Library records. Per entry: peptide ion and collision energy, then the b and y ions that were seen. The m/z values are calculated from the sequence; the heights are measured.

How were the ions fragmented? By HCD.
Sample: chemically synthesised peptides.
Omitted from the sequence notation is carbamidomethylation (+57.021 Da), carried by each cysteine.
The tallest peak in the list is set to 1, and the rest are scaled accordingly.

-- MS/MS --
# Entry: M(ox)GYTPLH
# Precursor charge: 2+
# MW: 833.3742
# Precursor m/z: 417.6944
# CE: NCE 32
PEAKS
1. 156.077 -> 1.000 y1
2. 205.064 -> 0.090 b2
3. 269.161 -> 0.110 y2
4. 366.214 -> 0.390 y3
5. 368.127 -> 0.060 b3
6. 467.261 -> 0.180 y4
7. 469.175 -> 0.020 b4
8. 630.325 -> 0.030 y5
9. 679.312 -> 0.040 b6
10. 687.346 -> 0.060 y6

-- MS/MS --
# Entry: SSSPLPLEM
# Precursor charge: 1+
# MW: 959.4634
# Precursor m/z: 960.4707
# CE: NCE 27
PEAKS
1. 279.101 -> 0.080 y2
2. 359.156 -> 0.040 b4
3. 392.185 -> 0.020 y3
4. 472.240 -> 0.080 b5
5. 489.238 -> 1.000 y4
6. 569.293 -> 0.020 b6
7. 602.322 -> 0.020 y5
8. 682.377 -> 0.050 b7
9. 699.375 -> 0.180 y6
10. 786.407 -> 0.050 y7
11. 811.420 -> 0.060 b8

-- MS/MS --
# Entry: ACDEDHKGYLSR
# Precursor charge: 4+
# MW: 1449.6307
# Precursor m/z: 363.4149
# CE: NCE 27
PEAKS
1. 175.119 -> 0.190 y1
2. 188.121 -> 0.040 y3++
3. 232.075 -> 0.070 b2
4. 262.151 -> 0.770 y2
5. 269.653 -> 0.020 y4++
6. 287.496 -> 0.050 y7+++
7. 325.838 -> 0.060 y8+++
8. 347.102 -> 0.030 b3
9. 362.211 -> 0.150 y6++
10. 368.853 -> 0.040 y9+++
11. 375.235 -> 0.500 y3
12. 407.195 -> 0.280 y10+++
13. 430.741 -> 0.650 y7++
14. 460.538 -> 0.450 y11+++
15. 488.254 -> 0.270 y8++
16. 538.298 -> 0.150 y4
17. 552.775 -> 0.220 y9++
18. 595.320 -> 1.000 y5
19. 610.289 -> 0.310 y10++
20. 723.415 -> 0.250 y6
21. 913.347 -> 0.020 b8

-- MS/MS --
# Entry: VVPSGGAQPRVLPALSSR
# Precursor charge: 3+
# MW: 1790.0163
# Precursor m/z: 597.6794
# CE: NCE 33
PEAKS
1. 175.119 -> 0.030 y1
2. 199.144 -> 0.070 b2
3. 315.682 -> 0.020 y6++
4. 548.335 -> 0.040 y10++
5. 612.365 -> 0.020 y11++
6. 630.357 -> 0.050 y6
7. 647.883 -> 0.010 y12++
8. 665.385 -> 0.010 b14++
9. 676.394 -> 0.050 y13++
10. 704.905 -> 0.480 y14++
11. 748.421 -> 1.000 y15++
12. 796.947 -> 0.880 y16++

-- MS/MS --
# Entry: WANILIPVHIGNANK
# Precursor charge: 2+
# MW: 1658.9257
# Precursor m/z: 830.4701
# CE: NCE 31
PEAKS
1. 147.113 -> 0.030 y1
2. 258.124 -> 0.120 b2
3. 261.156 -> 0.020 y2
4. 372.167 -> 0.370 b3
5. 446.236 -> 0.020 y4
6. 475.264 -> 0.040 y9++
7. 485.251 -> 0.180 b4
8. 503.257 -> 0.140 y5
9. 531.806 -> 0.010 y10++
10. 598.335 -> 0.160 b5
11. 616.341 -> 0.120 y6
12. 701.912 -> 0.010 y13++
13. 711.419 -> 0.050 b6
14. 753.400 -> 0.170 y7
15. 852.469 -> 0.020 y8
16. 949.521 -> 1.000 y9
17. 1044.599 -> 0.020 b9
18. 1062.605 -> 0.280 y10
19. 1157.683 -> 0.010 b10
20. 1175.690 -> 0.240 y11
21. 1288.774 -> 0.040 y12
22. 1402.817 -> 0.040 y13